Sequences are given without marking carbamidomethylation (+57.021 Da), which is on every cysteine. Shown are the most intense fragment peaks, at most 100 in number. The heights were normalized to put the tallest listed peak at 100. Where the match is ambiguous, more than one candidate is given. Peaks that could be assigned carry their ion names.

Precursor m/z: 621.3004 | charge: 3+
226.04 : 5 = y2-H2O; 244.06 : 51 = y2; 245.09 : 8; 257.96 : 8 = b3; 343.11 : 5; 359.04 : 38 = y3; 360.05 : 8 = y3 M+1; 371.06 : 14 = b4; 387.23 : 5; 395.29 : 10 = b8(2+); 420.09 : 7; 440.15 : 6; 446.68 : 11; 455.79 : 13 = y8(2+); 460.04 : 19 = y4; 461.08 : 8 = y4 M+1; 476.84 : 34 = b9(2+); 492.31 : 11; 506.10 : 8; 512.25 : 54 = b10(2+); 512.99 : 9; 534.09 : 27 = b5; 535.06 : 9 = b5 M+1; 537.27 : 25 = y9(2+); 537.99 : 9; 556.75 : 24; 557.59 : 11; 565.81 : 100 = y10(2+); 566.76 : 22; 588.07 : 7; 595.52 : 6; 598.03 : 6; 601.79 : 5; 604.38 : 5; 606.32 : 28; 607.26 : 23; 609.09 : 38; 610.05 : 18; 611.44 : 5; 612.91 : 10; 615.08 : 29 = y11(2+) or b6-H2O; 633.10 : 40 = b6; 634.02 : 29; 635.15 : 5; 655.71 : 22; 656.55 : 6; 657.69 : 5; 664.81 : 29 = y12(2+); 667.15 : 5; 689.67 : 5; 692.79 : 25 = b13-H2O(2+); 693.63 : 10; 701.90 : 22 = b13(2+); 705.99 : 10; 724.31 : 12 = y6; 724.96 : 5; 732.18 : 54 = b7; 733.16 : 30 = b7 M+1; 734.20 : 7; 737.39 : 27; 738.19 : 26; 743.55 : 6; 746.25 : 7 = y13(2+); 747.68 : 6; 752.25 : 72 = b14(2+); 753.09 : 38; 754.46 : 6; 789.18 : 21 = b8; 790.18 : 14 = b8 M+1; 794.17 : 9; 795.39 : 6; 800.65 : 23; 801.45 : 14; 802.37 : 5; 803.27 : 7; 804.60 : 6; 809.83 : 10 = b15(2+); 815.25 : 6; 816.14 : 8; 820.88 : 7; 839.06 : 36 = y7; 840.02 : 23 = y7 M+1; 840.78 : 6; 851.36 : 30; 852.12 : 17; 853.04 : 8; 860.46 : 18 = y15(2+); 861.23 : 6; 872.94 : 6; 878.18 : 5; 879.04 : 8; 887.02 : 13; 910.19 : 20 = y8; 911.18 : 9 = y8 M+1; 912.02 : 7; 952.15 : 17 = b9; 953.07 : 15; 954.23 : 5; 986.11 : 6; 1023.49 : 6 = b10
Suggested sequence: AADLYVVGYADTYTDPK [0.99]
PTMs: none
Formula: C85H124N18O29
Calculated monoisotopic mass: 1860.8782 Da
Precursor error: +0.6 ppm
Share of listed intensity explained: 56%
Cleavages seen: 13 of 16
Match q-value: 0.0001

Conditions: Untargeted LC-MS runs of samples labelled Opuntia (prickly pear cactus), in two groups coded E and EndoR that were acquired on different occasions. The enzyme used for digestion was trypsin. How were the ions fragmented? By CID. Low-resolution MS/MS; allow 0.5 m/z on fragment masses.